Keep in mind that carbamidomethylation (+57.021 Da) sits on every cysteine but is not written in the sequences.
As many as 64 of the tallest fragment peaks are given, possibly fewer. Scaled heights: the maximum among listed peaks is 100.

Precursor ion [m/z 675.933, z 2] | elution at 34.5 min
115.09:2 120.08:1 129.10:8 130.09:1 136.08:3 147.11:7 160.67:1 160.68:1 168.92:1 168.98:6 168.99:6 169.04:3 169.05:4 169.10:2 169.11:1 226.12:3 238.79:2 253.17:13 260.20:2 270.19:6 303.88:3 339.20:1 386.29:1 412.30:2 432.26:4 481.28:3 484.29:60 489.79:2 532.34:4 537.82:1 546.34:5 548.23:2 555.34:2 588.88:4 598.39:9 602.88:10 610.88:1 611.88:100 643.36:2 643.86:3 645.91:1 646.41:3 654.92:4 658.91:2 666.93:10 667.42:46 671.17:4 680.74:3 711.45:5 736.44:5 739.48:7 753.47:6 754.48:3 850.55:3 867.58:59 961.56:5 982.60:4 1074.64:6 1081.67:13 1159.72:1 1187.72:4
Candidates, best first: {"LRVDIRPQLLK": "99%"}
Chemical formula: C61H111N19O15
Calculated monoisotopic mass: 1349.8507 Da
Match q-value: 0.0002
Protein: Heterochromatin protein 1-binding protein 3 (HP1BP3, Q5SSJ5)
Residues the ladder does not order: L1-R2, I5-R6, P7-Q8
Fragment annotation:
- 129.10: y1-H2O
- 130.09: y1-NH3
- 147.11: y1
- 226.12: PQ internal
- 253.17: b2-NH3
- 260.20: y2
- 270.19: b2
- 339.20: PQL internal
- 481.28: b8-NH3 2+
- 484.29: b4
- 489.79: b8 2+
- 532.34: y9-H2O 2+
- 537.82: b9-NH3 2+
- 546.34: b9 2+
- 598.39: y5
- 602.88: b10 2+
- 610.88: y10-NH3 2+
- 666.93: parent-H2O 2+
- 667.42: parent-NH3 2+
- 736.44: b6-NH3
- 753.47: b6
- 850.55: y7-NH3
- 867.58: y7
- 961.56: b8-NH3
- 982.60: y8
- 1074.64: b9-NH3
- 1081.67: y9
- 1187.72: b10-NH3

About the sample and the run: The sample under study is from Homo sapiens. Proteins were proteolysed with trypsin. Precursors were fragmented using HCD; instrument: Q Exactive.